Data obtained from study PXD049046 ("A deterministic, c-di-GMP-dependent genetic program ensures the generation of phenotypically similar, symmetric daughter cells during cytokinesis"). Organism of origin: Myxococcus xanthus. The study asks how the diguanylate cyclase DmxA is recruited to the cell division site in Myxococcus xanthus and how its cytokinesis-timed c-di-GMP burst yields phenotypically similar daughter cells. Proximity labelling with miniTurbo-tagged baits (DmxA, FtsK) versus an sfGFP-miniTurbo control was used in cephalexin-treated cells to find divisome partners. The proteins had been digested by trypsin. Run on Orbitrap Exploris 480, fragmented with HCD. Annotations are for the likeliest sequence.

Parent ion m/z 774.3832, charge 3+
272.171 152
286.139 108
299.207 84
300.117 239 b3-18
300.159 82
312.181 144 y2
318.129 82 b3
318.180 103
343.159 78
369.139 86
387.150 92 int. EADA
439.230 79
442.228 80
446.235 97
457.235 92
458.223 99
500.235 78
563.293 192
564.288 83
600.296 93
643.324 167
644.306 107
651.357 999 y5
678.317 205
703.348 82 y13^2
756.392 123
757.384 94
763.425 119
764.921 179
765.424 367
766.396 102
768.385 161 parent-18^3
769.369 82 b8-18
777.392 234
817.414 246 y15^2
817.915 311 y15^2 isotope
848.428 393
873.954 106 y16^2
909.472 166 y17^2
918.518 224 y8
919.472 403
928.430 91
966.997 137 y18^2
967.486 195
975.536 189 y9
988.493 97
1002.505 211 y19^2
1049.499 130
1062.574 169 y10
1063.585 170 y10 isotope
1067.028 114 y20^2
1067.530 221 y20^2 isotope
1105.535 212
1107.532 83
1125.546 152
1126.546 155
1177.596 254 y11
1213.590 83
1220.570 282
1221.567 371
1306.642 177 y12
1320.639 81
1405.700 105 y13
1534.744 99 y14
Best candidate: STEADAIVEVEDSGPGIPLEHR
Assignment confidence: secure
Elemental formula: C98H157N27O38
Theoretical neutral mass: 2320.1183 Da
Precursor mass error: +4.1 ppm
Explained intensity: 44%
Source protein: Signal transduction histidine-protein kinase/phosphatase MprB (BHS09_25975, A0AAE6KU81)
Protein positions: 475-496
Taxon: Myxococcus xanthus
Apparently also in the isolation window: GVAVDWAAVDAGYPR (2+, m/z 773.89): y2 272.171, b5 442.228, y5 563.293, y6 678.317, y7 777.392, y8 848.428, y10 1105.535, y11 1220.570